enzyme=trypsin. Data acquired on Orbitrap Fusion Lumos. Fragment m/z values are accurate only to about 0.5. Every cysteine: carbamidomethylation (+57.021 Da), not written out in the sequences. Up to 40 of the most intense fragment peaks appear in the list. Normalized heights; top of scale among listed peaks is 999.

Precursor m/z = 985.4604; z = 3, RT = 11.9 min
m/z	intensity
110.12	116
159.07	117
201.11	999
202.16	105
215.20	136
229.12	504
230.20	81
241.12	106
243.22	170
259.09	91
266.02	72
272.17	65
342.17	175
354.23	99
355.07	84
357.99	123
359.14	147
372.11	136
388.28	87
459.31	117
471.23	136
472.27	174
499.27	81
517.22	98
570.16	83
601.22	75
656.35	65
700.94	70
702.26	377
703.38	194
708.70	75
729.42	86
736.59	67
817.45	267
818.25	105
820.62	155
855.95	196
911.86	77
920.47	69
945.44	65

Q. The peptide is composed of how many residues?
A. Peptide length = 25 residues.

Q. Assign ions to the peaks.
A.
  110.12 Imm-H
  159.07 Imm-W
  201.11 a_2
  229.12 b_2
  272.17 y_2
  342.17 b_3
  359.14 y_3
  471.23 b_4
  472.27 y_4
  601.22 y_5
  702.26 y_6
  703.38 y_6 isotope
  708.70 y_12++
  729.42 b_6
  817.45 y_7
  818.25 y_7 isotope
  820.62 y_14++
  855.95 y_15++
  920.47 y_16++
  945.44 y_8

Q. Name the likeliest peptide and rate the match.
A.
  DLLEEEEAWEASHKNDLQDTEISPR (almost certain, 99%)

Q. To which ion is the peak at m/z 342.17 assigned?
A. The annotation at m/z 342.17 is b_3, which stands for the first 3 residues (DLL), charge 1+.

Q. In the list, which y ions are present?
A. y2, y3, y4, y5, y6, y7, y8, y12, y14, y15 and y16.